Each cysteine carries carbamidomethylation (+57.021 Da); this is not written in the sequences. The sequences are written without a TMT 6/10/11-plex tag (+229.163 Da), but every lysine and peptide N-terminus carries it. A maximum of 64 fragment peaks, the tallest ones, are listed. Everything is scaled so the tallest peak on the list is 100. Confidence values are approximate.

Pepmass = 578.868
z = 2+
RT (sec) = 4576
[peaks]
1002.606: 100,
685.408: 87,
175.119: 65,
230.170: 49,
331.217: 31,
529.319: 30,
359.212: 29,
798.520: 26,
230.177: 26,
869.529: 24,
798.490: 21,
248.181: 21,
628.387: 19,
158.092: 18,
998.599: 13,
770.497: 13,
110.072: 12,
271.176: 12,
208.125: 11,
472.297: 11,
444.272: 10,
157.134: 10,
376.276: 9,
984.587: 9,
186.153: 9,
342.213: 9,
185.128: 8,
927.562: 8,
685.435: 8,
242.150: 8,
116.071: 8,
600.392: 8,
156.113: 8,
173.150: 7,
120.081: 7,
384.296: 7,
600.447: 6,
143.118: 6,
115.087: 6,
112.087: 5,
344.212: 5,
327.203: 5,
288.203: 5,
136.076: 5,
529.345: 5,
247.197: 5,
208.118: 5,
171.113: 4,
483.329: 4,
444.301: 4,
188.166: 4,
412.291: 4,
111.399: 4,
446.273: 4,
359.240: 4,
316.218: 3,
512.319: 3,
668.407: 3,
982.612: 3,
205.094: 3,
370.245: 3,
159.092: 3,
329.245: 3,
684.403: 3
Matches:
1) ELGVGIALR, probability 99%
Mods: only the fixed ones
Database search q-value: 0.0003
Peak assignments: {"175.119": "y1", "288.203": "y2", "359.240": "y3", "529.345": "y5", "685.435": "y7", "798.520": "y8", "359.212": "b1", "472.297": "b2", "529.319": "b3", "628.387": "b4", "685.408": "b5", "798.490": "b6", "869.529": "b7", "982.612": "b8", "158.092": "y1-NH3", "271.176": "y2-NH3", "342.213": "y3-NH3", "512.319": "y5-NH3", "668.407": "y7-NH3", "331.217": "a1", "444.301": "a2", "600.392": "a4", "770.497": "a6", "143.118": "internal LG-CO", "157.134": "internal IA-CO", "171.113": "internal LG", "185.128": "internal IA", "242.150": "internal GIA", "327.203": "internal LGVG", "112.087": "immonium R-NH3", "230.170": "tag ion"}

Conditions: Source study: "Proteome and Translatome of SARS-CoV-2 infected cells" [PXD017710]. The biological source of the sample is Homo sapiens. Sample details: run type: fraction series; material: cells; fraction: 5. The digest was prepared with trypsin. For these measurements the instrument was Q Exactive HF and fragmentation was done by HCD.